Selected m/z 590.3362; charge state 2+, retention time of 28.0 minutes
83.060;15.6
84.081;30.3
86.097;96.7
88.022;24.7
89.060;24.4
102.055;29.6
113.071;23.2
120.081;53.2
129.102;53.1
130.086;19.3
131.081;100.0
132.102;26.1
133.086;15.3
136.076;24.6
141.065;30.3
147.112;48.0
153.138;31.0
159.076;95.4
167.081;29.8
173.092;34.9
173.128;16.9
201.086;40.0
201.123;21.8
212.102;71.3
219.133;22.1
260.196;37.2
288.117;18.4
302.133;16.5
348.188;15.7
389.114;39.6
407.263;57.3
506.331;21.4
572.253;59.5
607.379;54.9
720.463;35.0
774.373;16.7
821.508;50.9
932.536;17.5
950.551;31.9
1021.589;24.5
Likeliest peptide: ASAETLTVFLK
Est. probability: 0.99
Mods: none | Elemental formula: C54H90N12O17 | Monoisotopic mass: 1178.6547 Da | Error: +2.7 ppm | Backbone bonds with an ion: 9 of 10 | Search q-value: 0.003 | Species: Homo sapiens | Order taken from the database: A1-S2
Annotation:
y1: 147.112
y2: 260.196
y3: 407.263
y4: 506.331
y5: 607.379
y6: 720.463
y7: 821.508
y8: 950.551
y9: 1021.589
b2: 159.076
y1-H2O: 129.102
y1-NH3: 130.086
y8-H2O: 932.536
b2-H2O: 141.065
b3-H2O: 212.102
a2: 131.081
internal-AE-CO: 173.092
internal-TV-CO: 173.128
internal-AE: 201.086
internal-TV: 201.123
internal-SAE: 288.117
internal-AET: 302.133
internal-TVF: 348.188
imm(K-NH3): 84.081
imm(L/I): 86.097
imm(E): 102.055
imm(F): 120.081

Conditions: The sample is from Homo sapiens. Experimental condition: material: kidney tumour tissue; clinical group: renal cell carcinoma; extract: HLA class I immunopeptides (W6/32 immunoprecipitation); fraction: 6. Data were acquired on peptides that had not been treated with a protease. Instrument of acquisition: Q Exactive HF.